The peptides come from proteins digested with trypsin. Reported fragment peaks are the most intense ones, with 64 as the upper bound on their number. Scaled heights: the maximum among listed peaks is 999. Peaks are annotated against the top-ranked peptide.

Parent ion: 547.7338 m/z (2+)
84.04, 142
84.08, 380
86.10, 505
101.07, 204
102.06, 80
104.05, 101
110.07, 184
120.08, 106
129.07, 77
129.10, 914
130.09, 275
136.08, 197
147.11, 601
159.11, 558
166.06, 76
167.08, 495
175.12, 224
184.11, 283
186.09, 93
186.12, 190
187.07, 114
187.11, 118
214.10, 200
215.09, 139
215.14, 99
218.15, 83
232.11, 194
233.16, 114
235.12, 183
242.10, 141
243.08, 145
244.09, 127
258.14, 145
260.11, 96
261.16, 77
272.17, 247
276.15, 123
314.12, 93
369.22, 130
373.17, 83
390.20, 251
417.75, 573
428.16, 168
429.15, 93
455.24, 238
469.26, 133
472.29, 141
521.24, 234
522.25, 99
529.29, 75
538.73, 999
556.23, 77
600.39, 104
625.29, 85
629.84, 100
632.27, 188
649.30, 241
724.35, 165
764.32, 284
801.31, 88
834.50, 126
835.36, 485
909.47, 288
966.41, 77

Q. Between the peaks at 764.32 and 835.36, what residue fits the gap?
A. The residue mass of alanine (A) is 71.04, which matches the gap of 71.04.

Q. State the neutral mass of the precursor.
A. The m/z less the proton mass (1.00728), all multiplied by 2, is 1093.453 Da.

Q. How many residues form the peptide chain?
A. The peptide has 9 residues.

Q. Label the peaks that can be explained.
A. imm(E-H2O) = 84.04; imm(K-NH3) = 84.08; a1+ = 101.07; imm(E) = 102.06; imm(M) = 104.05; y1-H2O+ = 129.10; y1-NH3+ = 130.09; y1+ = 147.11; a2+ = 232.11; b2-H2O+ = 242.10; b2-NH3+ = 243.08; y2-H2O+ = 258.14; b2+ = 260.11; y2+ = 276.15; b3-NH3+ = 314.12; y3-NH3+ = 373.17; y3+ = 390.20; b4-H2O+ = 428.16; y4+ = 521.24; parent-H2O++ = 538.73; y5-NH3+ = 632.27; y5+ = 649.30; y6+ = 764.32; y7+ = 835.36; y8+ = 966.41

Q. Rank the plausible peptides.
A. QMADQMNEK, probability 99%

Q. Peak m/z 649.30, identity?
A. m/z 649.30 is labelled y5+, which refers to the last 5 residues (QMNEK), charge 1+.

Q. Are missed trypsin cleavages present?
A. It has none.

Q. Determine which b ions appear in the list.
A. b2.

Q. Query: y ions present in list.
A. y1, y2, y3, y4, y5, y6, y7 and y8.